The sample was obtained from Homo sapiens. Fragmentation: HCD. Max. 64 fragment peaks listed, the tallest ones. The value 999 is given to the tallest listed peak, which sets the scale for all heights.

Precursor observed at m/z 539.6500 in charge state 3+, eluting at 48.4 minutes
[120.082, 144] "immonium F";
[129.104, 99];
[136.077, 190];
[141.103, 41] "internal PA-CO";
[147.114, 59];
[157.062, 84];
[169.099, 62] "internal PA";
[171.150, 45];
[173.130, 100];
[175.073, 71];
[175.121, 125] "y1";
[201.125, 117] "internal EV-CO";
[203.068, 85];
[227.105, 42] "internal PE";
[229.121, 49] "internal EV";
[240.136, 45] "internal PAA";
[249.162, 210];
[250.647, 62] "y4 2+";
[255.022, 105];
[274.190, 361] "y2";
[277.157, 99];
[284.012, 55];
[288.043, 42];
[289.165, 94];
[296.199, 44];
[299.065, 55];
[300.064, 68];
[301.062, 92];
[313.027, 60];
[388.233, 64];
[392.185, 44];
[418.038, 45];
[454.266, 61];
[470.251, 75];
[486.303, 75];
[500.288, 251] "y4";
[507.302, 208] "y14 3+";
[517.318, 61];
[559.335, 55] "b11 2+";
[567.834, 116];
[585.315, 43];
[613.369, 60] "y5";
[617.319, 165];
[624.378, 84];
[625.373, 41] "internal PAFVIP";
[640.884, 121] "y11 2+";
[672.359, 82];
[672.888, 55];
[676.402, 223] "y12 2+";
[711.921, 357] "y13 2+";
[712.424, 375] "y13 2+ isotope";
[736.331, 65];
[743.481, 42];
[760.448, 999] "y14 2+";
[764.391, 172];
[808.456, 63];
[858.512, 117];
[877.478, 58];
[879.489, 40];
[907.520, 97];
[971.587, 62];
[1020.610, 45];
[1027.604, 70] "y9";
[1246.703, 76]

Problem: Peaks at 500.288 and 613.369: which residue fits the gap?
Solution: The gap amounts to 113.081; the matching residue is leucine or isoleucine (L/I) at residue mass 113.084.

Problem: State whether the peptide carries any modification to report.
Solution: No.

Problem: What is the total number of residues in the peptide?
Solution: 15 residues in total.

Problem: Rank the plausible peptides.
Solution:
  PPAAPRPAFVIPEVR: high